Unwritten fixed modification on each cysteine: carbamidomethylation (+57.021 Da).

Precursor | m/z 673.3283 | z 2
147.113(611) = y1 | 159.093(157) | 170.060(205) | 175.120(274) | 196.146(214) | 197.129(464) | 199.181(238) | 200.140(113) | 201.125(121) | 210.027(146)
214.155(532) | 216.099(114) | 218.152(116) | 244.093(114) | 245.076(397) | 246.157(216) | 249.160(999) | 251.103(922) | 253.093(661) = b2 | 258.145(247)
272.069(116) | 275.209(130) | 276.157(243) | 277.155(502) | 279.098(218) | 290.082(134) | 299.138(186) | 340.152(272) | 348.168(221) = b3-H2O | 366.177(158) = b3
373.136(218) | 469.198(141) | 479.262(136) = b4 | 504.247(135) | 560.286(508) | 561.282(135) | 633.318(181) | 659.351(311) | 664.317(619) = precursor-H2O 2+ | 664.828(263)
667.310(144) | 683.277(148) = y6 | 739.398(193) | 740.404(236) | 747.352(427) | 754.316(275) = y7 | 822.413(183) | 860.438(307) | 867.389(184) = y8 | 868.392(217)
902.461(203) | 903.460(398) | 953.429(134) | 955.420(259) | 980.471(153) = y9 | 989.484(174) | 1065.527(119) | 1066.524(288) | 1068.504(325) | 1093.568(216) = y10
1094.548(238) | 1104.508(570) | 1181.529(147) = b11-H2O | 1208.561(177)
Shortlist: {"HDLLLASCSSDK": "high, 95%"}
Modified residues: only the fixed ones
Calculated monoisotopic mass: 1344.6344 Da
Share of listed intensity explained: 20%
Cleavages seen: 6 of 11
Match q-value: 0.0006

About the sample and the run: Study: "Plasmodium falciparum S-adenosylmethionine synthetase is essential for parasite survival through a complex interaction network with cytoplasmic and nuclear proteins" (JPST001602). Proteins were cut into peptides with trypsin. Fragmentation method: HCD.